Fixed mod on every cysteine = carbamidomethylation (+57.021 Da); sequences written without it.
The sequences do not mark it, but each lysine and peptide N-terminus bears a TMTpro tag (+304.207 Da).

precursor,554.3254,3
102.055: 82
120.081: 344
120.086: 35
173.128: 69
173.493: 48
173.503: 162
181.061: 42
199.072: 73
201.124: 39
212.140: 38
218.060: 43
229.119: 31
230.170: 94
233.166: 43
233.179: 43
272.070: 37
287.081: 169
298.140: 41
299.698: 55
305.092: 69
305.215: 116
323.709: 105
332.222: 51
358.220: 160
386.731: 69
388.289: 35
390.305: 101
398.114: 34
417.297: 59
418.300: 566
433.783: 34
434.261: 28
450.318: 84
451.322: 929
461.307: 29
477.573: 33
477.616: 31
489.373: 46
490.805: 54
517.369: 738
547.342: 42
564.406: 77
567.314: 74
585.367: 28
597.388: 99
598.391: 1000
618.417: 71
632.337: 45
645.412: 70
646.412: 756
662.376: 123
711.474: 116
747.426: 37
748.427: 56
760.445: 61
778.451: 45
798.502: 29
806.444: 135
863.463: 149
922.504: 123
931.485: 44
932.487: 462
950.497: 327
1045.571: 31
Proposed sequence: LVECGSLFK
Assignment confidence: 99%
Alternative assignments: none
Mods: only the fixed ones
Elemental formula: C63[13C]14H127N13[15N]4O20S
Error: +1.7 ppm
Explained intensity: 75%
Backbone bonds with an ion: 8 of 8
Protein: Plexin-B2 (Plxnb2, B2RXS4)
Peaks accounted for:
| m/z | ion |
|---|---|
| 102.055 | immonium E |
| 120.081 | immonium F |
| 173.128 | int SL-CO |
| 201.124 | int SL |
| 218.060 | int CG |
| 229.119 | int VE |
| 287.081 | int CGS-H2O |
| 299.698 | y2++ |
| 305.092 | int CGS |
| 305.215 | intact tag |
| 390.305 | a1 |
| 418.300 | b1 |
| 451.322 | y1 |
| 489.373 | a2 |
| 517.369 | b2 |
| 598.391 | y2 |
| 618.417 | a3 |
| 646.412 | b3 |
| 711.474 | y3 |
| 778.451 | a4 |
| 798.502 | y4 |
| 806.444 | b4 |
| 863.463 | b5 |
| 922.504 | a6 |
| 932.487 | b6-H2O |
| 950.497 | b6 |
| 1045.571 | b7-H2O |

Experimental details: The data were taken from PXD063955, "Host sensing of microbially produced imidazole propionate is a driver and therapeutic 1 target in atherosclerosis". Material from Mus musculus was analysed. Proteolysis: trypsin. The mass spectrometer used was Orbitrap Fusion, with HCD as the fragmentation method.